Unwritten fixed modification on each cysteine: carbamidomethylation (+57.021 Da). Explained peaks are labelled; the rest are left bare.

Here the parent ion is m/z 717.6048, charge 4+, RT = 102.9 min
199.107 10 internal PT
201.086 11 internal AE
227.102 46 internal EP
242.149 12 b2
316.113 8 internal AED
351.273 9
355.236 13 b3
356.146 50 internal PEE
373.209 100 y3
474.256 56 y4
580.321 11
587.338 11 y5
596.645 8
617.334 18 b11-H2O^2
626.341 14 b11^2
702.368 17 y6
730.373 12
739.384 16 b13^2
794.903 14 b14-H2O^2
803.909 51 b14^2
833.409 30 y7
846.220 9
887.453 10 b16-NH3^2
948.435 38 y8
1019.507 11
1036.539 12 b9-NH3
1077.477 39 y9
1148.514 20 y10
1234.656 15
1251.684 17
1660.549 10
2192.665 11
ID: QLLQDLGREPTPEEIAEDMDLTPEK [0.99]
Formula: C122H199N31O46S
Monoisotopic mass: 2866.3906 Da
Error: -0.2 ppm
Intensity explained: 84%
Protein match: RNA polymerase sigma factor SigA (sigA, P06224)
Residues: 228-252
Organism: Bacillus subtilis
Order taken from the database: Q1-L2, Q4-T11, P12-E13, P23-K25

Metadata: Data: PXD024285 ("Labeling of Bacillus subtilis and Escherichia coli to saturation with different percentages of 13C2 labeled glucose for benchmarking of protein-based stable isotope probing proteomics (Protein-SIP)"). Organisms in this study: Escherichia coli and Bacillus subtilis subsp. subtilis 6051-HGW. Digested with trypsin. Peptides were fragmented with HCD and the spectra were recorded on Q Exactive Plus.